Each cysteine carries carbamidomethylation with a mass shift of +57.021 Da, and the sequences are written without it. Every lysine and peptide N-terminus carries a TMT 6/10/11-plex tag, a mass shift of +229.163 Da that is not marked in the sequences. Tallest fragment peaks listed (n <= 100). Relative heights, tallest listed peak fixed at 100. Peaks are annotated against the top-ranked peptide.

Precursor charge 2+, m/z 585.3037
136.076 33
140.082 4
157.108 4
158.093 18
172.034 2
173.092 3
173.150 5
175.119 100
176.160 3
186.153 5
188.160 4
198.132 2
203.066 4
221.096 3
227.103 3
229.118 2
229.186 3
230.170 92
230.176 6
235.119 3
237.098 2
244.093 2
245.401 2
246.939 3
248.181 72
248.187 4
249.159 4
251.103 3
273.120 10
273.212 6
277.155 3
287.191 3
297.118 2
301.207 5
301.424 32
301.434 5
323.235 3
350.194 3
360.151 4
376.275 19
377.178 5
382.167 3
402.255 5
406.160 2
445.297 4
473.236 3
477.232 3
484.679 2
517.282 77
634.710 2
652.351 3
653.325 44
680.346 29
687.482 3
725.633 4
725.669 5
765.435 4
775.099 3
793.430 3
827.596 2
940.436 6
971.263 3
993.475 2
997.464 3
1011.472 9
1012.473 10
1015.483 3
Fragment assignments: 175.119 (y1); 377.178 (y3); 653.325 (y5); 301.207 (b1); 402.255 (b2); 517.282 (b3); 680.346 (b4); 793.430 (b5); 157.108 (y1-H2O); 158.093 (y1-NH3); 273.120 (y2-NH3); 360.151 (y3-NH3); 473.236 (y4-NH3); 273.212 (a1); 652.351 (a4); 765.435 (a5); 203.066 (internal-SD); 249.159 (internal-YL-CO); 277.155 (internal-YL); 136.076 (imm. Y); 230.170 (tag ion)
Top hit: ATDYLSDR
Probability: 0.98
Close rivals: nothing close
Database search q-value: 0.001
Species: Mus musculus
Neutral mass: 1168.593 Da

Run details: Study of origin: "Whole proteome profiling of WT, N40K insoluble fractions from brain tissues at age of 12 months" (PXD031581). The sample was prepared from Mus musculus. Sample conditions: run type: fraction series; material: hippocampus; time: 12 months of age; extract: RIPA-insoluble fraction (8 M urea, 2% SDS); tmt mix: wild type and N40K transgenic; fraction: 29. The peptides result from digestion with trypsin. For these measurements the instrument was Q Exactive HF and fragmentation was done by HCD.